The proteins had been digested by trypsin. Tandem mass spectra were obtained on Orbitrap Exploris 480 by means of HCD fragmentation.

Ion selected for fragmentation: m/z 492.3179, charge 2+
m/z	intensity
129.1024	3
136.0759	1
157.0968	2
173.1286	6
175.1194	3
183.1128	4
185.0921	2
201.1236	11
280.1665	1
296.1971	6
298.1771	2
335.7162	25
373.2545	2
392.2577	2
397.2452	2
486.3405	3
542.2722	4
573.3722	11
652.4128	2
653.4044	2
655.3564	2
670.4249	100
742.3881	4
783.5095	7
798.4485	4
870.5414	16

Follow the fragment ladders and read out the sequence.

A precursor at m/z 492.3179 with charge 2+ means a neutral mass of 982.621 Da.

y ladder, starting at 19.018 for water plus a proton, read from the C-terminus:
y1 175.1194: +156.1016 = R
y3 373.2545: +198.1351 = possibly V + V
y4 486.3405: +113.0860 = L/I
y5 573.3722: +87.0317 = S
y6 670.4249: +97.0527 = P
y7 783.5095: +113.0846 = L/I
y8 870.5414: +87.0319 = S
From the last y ion to the whole peptide (MH+): 113.09 = L/I

These singly charged ions give only part of the sequence: LSLPSL{198.1351}R. L is written for L/I.

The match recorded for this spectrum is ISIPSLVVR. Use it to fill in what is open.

- VV: calculated 198.137, observed 198.1351
Whole peptide: calculated 982.618 Da, measured 982.621.

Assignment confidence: 99%
Matched peaks:
157.0968,int PS-CO
173.1286,a2
175.1194,y1
183.1128,b2-H2O
185.0921,int PS
201.1236,b2
280.1665,int SIP-H2O
296.1971,b3-H2O
298.1771,int SIP
335.7162,y6(2+)
373.2545,y3
392.2577,y7(2+)
397.2452,int PSLV
486.3405,y4
573.3722,y5
652.4128,y6-H2O
653.4044,y6-NH3
670.4249,y6
783.5095,y7
870.5414,y8